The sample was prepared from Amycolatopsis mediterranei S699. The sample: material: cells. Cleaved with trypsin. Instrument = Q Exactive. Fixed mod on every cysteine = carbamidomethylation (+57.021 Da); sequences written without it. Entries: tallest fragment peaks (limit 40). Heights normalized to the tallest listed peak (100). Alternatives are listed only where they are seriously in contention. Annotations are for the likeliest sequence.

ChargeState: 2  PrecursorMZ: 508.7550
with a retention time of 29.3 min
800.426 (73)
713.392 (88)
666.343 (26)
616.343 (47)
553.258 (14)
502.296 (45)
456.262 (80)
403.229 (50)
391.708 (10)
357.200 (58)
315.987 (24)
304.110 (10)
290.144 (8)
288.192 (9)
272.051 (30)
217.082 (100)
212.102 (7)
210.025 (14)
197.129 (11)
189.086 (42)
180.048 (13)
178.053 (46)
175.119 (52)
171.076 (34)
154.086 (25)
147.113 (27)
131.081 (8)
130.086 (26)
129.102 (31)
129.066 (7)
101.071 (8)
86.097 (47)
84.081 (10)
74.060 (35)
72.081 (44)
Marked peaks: 175.12 [y1 +R], 290.14 [y2 +D], 403.23 [y3 +L], 502.30 [y4 +V], 616.34 [y5 +N], 713.39 [y6 +P], 357.20 [y6 2+], 800.43 [y7 +S], 217.08 [b2 +TD], 304.11 [b3 +S], 391.71 [y7-H2O 2+], 74.06 [a1], 189.09 [a2], 212.10 [int. PN], 72.08 [V immonium], 86.10 [L/I immonium]
Rank 1: TDSPNVLDR
Chance of being right: 99%
Alternative assignments: none
Chemical formula: C41H69N13O17 | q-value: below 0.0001 | Stretches of unproven order: T1-D2